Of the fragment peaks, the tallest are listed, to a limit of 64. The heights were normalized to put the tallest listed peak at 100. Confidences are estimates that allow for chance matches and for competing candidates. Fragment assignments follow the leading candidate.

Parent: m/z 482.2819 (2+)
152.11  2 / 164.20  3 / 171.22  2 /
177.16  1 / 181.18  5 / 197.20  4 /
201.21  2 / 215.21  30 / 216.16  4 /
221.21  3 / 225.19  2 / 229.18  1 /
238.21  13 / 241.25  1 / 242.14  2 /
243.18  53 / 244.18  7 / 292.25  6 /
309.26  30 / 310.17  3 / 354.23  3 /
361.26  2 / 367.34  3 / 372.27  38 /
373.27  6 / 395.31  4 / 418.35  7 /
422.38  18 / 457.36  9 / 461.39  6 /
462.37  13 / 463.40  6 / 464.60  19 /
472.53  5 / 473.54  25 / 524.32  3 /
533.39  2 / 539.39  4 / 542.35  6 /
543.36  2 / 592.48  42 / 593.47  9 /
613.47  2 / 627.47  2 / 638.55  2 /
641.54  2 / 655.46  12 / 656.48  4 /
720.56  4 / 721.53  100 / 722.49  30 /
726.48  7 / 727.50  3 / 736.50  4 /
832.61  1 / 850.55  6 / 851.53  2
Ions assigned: 164.20 = y1-NH3; 181.18 = y1; 215.21 = a2; 221.21 = y2-NH3; 225.19 = b2-H2O; 238.21 = y2; 243.18 = b2; 292.25 = y3-NH3; 309.26 = y3; 354.23 = b3-H2O; 361.26 = y7 2+; 372.27 = b3; 373.27 = b3 M+1; 422.38 = y4; 457.36 = a4; 461.39 = y5-H2O; 462.37 = y5-NH3; 473.54 = precursor-H2O 2+; 524.32 = b5-H2O; 542.35 = b5; 543.36 = b5 M+1; 592.48 = y6; 593.47 = y6 M+1; 627.47 = a6; 655.46 = b6; 656.48 = b6 M+1; 721.53 = y7; 722.49 = y7 M+1; 726.48 = b7; 727.50 = b7 M+1; 850.55 = y8; 851.53 = y8 M+1
Possible peptides:
1. LEELGLAGR(+6) - 0.99
Monoisotopic mass: 962.5492 Da
Explained intensity: 84%
Bonds covered: 7 of 8
Measured neutral mass: 962.549 Da

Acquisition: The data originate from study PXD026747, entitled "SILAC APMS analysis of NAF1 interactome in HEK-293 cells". Species: Homo sapiens. Enzyme: trypsin. Acquisition instrument: LTQ Orbitrap Elite. Low-resolution MS/MS; allow 0.5 m/z on fragment masses.